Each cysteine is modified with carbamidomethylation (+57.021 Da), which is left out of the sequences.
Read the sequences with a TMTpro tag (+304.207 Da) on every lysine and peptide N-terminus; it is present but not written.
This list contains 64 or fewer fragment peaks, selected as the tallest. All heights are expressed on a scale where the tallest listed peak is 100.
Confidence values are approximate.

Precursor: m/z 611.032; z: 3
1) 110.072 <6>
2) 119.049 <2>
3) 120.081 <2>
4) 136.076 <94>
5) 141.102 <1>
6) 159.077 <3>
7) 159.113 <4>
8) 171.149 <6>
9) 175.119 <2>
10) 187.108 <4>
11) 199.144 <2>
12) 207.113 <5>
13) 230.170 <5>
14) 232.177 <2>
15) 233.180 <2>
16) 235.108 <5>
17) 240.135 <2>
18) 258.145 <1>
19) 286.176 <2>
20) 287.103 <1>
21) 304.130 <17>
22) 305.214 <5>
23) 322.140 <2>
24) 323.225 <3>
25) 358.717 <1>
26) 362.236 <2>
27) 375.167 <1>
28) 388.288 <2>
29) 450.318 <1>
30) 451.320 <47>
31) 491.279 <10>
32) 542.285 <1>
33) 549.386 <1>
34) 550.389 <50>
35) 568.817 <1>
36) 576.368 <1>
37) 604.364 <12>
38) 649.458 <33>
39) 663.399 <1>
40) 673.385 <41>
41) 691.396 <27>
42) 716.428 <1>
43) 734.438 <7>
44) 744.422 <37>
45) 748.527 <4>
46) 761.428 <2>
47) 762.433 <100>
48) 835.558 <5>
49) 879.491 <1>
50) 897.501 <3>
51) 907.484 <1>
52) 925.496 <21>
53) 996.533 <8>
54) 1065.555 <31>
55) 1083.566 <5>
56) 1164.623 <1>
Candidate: GELSAYASVVVK (confidence 99%)
Modified residues: only the fixed ones
Chemical formula: C71[13C]14H141N15[15N]4O24
Theoretical neutral mass: 1830.0748 Da
Matched intensity: 93%
Bond coverage: 11 of 11
Protein: Myomesin-1 (MYOM1, P52179)
Protein positions: 359-370
Order not shown by the fragments: none
Peak assignments:
1) 110.072 <6> "n/a"
2) 119.049 <2> "n/a"
3) 120.081 <2> "n/a"
4) 136.076 <94> "imm(Y)"
5) 141.102 <1> "n/a"
6) 159.077 <3> "int(SA)"
7) 159.113 <4> "int(SV-CO)"
8) 171.149 <6> "int(VV-CO)"
9) 175.119 <2> "n/a"
10) 187.108 <4> "int(SV)"
11) 199.144 <2> "int(VV)"
12) 207.113 <5> "int(AY-CO)"
13) 230.170 <5> "n/a"
14) 232.177 <2> "n/a"
15) 233.180 <2> "n/a"
16) 235.108 <5> "int(AY)"
17) 240.135 <2> "int(ASV-H2O)"
18) 258.145 <1> "int(ASV)"
19) 286.176 <2> "int(SVV)"
20) 287.103 <1> "n/a"
21) 304.130 <17> "int(SAY-H2O)"
22) 305.214 <5> "tag ion"
23) 322.140 <2> "int(SAY)"
24) 323.225 <3> "n/a"
25) 358.717 <1> "n/a"
26) 362.236 <2> "b1"
27) 375.167 <1> "n/a"
28) 388.288 <2> "n/a"
29) 450.318 <1> "n/a"
30) 451.320 <47> "y1"
31) 491.279 <10> "b2"
32) 542.285 <1> "n/a"
33) 549.386 <1> "n/a"
34) 550.389 <50> "y2"
35) 568.817 <1> "n/a"
36) 576.368 <1> "a3"
37) 604.364 <12> "b3"
38) 649.458 <33> "y3"
39) 663.399 <1> "a4"
40) 673.385 <41> "b4-H2O"
41) 691.396 <27> "b4"
42) 716.428 <1> "n/a"
43) 734.438 <7> "a5"
44) 744.422 <37> "b5-H2O"
45) 748.527 <4> "y4"
46) 761.428 <2> "n/a"
47) 762.433 <100> "b5"
48) 835.558 <5> "y5"
49) 879.491 <1> "n/a"
50) 897.501 <3> "a6"
51) 907.484 <1> "b6-H2O"
52) 925.496 <21> "b6"
53) 996.533 <8> "b7"
54) 1065.555 <31> "b8-H2O"
55) 1083.566 <5> "b8"
56) 1164.623 <1> "b9-H2O"

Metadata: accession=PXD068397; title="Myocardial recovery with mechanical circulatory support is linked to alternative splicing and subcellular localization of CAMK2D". The sample under study is from Homo sapiens. Protease used: trypsin. The instrument used was Q Exactive HF-X. Peaks come from MaxQuant's processed lists, in which most multiply charged fragments are given as 1+.